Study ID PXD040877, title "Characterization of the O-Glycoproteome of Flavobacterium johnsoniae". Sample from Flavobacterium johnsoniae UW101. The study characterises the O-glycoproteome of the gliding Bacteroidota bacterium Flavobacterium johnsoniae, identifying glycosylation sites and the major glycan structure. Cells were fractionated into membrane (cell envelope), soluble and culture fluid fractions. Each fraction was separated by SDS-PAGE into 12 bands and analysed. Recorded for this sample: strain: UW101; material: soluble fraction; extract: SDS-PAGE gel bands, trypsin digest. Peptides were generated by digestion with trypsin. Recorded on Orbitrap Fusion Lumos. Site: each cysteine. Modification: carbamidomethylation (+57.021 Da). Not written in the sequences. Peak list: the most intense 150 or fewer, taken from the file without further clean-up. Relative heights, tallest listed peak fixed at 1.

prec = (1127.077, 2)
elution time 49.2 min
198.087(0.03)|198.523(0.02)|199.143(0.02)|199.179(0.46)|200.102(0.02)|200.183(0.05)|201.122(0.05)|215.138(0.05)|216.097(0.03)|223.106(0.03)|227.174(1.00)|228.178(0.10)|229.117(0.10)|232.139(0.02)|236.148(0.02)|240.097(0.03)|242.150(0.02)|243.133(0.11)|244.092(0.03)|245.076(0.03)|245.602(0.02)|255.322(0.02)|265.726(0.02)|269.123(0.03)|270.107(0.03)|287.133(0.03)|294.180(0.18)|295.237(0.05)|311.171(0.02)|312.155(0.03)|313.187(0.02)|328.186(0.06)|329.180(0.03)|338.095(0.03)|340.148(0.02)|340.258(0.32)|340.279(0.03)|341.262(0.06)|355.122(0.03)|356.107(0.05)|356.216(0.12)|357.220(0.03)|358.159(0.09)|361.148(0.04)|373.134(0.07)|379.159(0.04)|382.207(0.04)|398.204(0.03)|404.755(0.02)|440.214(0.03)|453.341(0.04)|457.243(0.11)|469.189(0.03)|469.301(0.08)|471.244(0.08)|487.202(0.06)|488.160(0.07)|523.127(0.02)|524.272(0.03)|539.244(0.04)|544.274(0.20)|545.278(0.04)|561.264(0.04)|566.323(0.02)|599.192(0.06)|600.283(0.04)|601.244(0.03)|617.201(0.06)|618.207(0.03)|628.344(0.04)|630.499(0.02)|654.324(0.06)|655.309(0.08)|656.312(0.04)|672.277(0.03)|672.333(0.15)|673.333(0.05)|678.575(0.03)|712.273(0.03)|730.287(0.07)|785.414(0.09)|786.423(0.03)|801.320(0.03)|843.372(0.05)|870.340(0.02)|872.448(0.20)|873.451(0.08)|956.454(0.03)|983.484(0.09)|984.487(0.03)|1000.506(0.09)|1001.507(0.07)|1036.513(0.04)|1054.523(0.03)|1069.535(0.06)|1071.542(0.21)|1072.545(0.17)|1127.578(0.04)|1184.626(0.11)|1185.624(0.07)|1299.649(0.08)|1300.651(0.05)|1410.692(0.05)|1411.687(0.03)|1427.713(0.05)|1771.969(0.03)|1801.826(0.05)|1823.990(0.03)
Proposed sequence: ILIIEDEQDIAQSIQSYFK (99%)
Calculated monoisotopic mass: 2252.1576 Da
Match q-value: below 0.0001
Protein: Two component transcriptional regulator, winged helix family (Fjoh_3049, A5FFE2)
Residues: 3-21
Organism: Flavobacterium johnsoniae
Peak annotations:
227.174 → b2
199.179 → a2
340.258 → b3
1071.542 → y9
872.448 → y7
544.274 → y4
294.180 → y2
1072.545 → y9 iso1
672.333 → y5
356.216 → int(IIE)
457.243 → y3
243.133 → int(IE)
1184.626 → y10
228.178 → b2 iso1
229.117 → int(DI)
358.159 → int(IED)
1000.506 → y8
983.484 → y8-NH3
785.414 → y6
471.244 → int(IIED)
873.451 → y7 iso1
655.309 → y5-NH3
469.301 → int(LIIE)
1299.649 → y11
373.134 → int(DEQ)
488.160 → int(DEQD)
1185.624 → y10 iso1
1001.507 → y8 iso1
487.202 → int(IEDE)
654.324 → y5-H2O
341.262 → b3 iso1
1069.535 → b9
1300.651 → y11 iso1
1410.692 → y12-NH3
201.122 → int(SI)
200.183 → a2 iso1
673.333 → y5 iso1
1427.713 → y12
215.138 → int(IE-CO)
361.148 → int(QSY-H2O)
379.159 → int(QSY)
453.341 → b4
545.278 → y4 iso1
656.312 → y5-NH3 iso1
269.123 → int(AQS-H2O)
244.092 → int(QD)
329.180 → int(QSI)
355.122 → int(DEQ-H2O)
1054.523 → y9-NH3
287.133 → int(AQS)
198.087 → int(QS-H2O)
984.487 → y8-NH3 iso1
1411.687 → y12-NH3 iso1
786.423 → y6 iso1
357.220 → int(IIE) iso1
216.097 → int(QS)
245.076 → int(ED)
440.214 → y3-NH3
242.150 → int(IQ)
311.171 → int(QSI-H2O)
313.187 → int(IAQ)
340.148 → int(IED-H2O)
200.102 → int(AQ)